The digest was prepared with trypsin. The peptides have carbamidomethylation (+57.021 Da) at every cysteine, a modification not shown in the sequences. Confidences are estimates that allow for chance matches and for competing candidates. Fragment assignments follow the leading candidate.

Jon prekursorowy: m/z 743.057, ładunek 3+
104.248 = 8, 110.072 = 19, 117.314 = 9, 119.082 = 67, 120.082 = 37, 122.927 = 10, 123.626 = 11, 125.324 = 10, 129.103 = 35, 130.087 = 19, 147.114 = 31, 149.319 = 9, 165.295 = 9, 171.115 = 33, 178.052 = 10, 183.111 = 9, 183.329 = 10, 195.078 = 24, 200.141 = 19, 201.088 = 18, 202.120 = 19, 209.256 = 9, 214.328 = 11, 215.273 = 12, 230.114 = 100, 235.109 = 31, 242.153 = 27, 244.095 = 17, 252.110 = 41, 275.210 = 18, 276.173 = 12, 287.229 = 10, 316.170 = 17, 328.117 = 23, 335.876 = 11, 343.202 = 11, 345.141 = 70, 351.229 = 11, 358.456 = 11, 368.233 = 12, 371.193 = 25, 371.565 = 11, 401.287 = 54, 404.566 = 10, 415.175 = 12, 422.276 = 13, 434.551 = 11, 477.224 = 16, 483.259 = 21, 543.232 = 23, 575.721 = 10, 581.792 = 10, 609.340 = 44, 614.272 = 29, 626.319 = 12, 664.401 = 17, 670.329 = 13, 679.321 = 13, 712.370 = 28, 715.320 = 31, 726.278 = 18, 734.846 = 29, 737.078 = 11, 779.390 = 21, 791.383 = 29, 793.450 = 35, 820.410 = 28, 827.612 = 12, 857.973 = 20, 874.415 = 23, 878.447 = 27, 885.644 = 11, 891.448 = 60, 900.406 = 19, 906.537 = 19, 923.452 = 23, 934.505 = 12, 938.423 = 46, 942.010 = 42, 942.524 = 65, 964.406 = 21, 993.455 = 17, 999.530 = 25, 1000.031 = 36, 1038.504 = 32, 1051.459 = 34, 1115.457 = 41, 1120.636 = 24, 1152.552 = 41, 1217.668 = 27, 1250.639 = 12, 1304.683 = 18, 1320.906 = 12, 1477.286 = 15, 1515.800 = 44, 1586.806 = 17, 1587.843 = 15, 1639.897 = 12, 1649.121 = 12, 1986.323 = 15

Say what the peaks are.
{"y1 +K": 147.114, "y2 +K": 275.210, "y3 +F": 422.276, "y5 +IE": 664.401, "y6 +E": 793.450, "y7 +L": 906.537, "y9 +DV": 1120.636, "y10 +P": 1217.668, "y10 2+": 609.340, "y13 +PNS": 1515.800, "y15 2+ +KA": 857.973, "y17 2+ +PA": 942.010, "y18 2+ +D": 999.530, "b2 +TQ": 230.114, "b3 +D": 345.141, "b7": 712.370, "b9 +PN": 923.452, "y1-H2O": 129.103, "y1-NH3": 130.087, "b3-NH3": 328.117, "b10-NH3": 993.455, "a2": 202.120, "F immonium": 120.082, "y18 2+ isotope": 1000.031}

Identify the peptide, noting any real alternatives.
TQDPAKAPNSPDVLEIEFKK
How sure: 99%

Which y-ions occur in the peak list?
y1, y2, y3, y5, y6, y7, y9, y10, y13, y15, y17 and y18.